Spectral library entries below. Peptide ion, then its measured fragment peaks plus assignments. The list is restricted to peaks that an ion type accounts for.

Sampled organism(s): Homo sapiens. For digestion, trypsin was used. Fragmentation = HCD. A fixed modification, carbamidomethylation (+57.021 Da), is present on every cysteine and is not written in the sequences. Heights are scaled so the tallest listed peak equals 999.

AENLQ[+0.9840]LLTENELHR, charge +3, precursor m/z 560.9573
1) [173.092,798] <a2+>
2) [175.119,269] <y1+>
3) [200.139,314] <internal NL-CO>
4) [201.087,515] <b2+>
5) [215.139,208] <internal LT>
6) [228.134,351] <internal NL>
7) [243.134,302] <internal LQ[+0.9840]>
8) [312.178,228] <y2+>
9) [315.130,326] <b3+>
10) [356.218,134] <internal LQ[+0.9840]L>
11) [357.177,277] <internal ENL>
12) [425.261,153] <y3+>
13) [449.722,190] <y7++>
14) [506.264,191] <y8++>
15) [554.300,146] <y4+>
16) [562.805,217] <y9++>
17) [618.324,139] <y10-H2O++>
18) [627.328,255] <y10++>
19) [668.345,350] <y5+>
20) [740.889,180] <y12++>
21) [797.390,403] <y6+>
22) [898.437,999] <y7+>
23) [1011.523,559] <y8+>
24) [1124.608,269] <y9+>
25) [1253.642,187] <y10+>
Confidence: very high, 99%

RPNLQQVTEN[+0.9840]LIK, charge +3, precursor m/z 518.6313
1) [129.104,113] <y1-H2O+>
2) [147.114,203] <y1+>
3) [254.164,334] <b2+>
4) [260.199,173] <y2+>
5) [305.180,226] <b5++>
6) [368.208,456] <b3+>
7) [373.285,224] <y3+>
8) [453.298,230] <a4+>
9) [481.293,489] <b4+>
10) [488.313,334] <y4+>
11) [609.353,640] <b5+>
12) [617.357,211] <y5+>
13) [718.405,999] <y6+>
14) [737.412,680] <b6+>
15) [817.474,354] <y7+>
16) [928.509,136] <y8-NH3+>
17) [945.535,120] <y8+>
Confidence: very high, 99%

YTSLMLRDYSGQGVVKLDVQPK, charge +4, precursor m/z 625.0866
1) [129.103,209] <y1-H2O+>
2) [136.076,999] <imm. Y>
3) [147.113,69] <y1+>
4) [200.140,286] <internal VQ-CO>
5) [226.155,107] <y2-H2O+>
6) [228.135,84] <internal VQ>
7) [237.124,506] <a2+>
8) [244.166,479] <y2+>
9) [247.108,94] <b2-H2O+>
10) [265.119,231] <b2+>
11) [334.141,73] <b3-H2O+>
12) [414.253,70] <y7++>
13) [471.294,163] <y4+>
14) [586.322,85] <y5+>
15) [678.369,127] <y18+++>
16) [699.406,194] <y6+>
17) [716.062,92] <y19+++>
18) [716.393,141] <y19+++ M+1>
19) [745.074,690] <y20+++>
20) [778.758,263] <y21+++>
21) [779.090,423] <y21+++ M+1>
22) [827.502,170] <y7+>
23) [847.451,137] <b7-H2O+>
24) [926.570,167] <y8+>
Confidence: very high, 99%